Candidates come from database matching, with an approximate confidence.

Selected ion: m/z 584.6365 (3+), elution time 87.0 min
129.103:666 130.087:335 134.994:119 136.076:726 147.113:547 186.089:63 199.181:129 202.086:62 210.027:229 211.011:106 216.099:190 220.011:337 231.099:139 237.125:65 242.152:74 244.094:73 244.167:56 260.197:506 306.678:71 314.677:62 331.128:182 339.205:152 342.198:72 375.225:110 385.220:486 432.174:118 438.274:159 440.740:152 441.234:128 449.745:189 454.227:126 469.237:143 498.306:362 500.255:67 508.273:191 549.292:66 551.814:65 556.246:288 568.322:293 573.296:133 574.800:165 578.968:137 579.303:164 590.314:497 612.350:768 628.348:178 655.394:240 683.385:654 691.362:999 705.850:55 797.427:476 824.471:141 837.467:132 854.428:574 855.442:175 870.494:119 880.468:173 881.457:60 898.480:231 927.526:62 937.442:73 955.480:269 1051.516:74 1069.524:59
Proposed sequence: RLDINANTYTSQDLK
Assignment confidence: firm, 99%
Mods: none; Monoisotopic mass: 1750.8850 Da; Mass error: +1.5 ppm; Intensity explained: 73%; Bond coverage: 11 of 14; Neutral mass: 1750.888 Da; Order taken from the database: R1-D3, S11-Q12
Peak labels: 691.36 = y6, 612.35 = b5, 136.08 = Imm-Y, 129.10 = y1-H2O, 683.39 = b6, 854.43 = y7, 147.11 = y1, 260.20 = y2, 590.31 = y5, 385.22 = b3, 797.43 = b7, 498.31 = b4, 130.09 = y1-NH3, 955.48 = y8, 655.39 = a6, 898.48 = b8, 216.10 = internal NT, 449.75 = b8^2+, 331.13 = internal SQD, 880.47 = b8-H2O, 579.30 = precursor-NH3^3+ M+1, 440.74 = b8-H2O^2+, 469.24 = y8-H2O^2+, 578.97 = precursor-NH3^3+, 573.30 = y5-NH3, 441.23 = b8-NH3^2+, 432.17 = internal TSQD, 375.23 = y3, 1051.52 = y9-H2O, 244.09 = internal QD, 342.20 = b6^2+, 306.68 = b5^2+, 186.09 = internal NA, 881.46 = b8-NH3, 1069.52 = y9

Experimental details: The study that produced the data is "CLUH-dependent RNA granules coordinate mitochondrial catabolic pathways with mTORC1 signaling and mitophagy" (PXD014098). organism=Mus musculus. The sample: material: primary hepatocytes; genotype: liver-specific Cluh knockout. enzyme=trypsin. Measured on Q Exactive (HCD).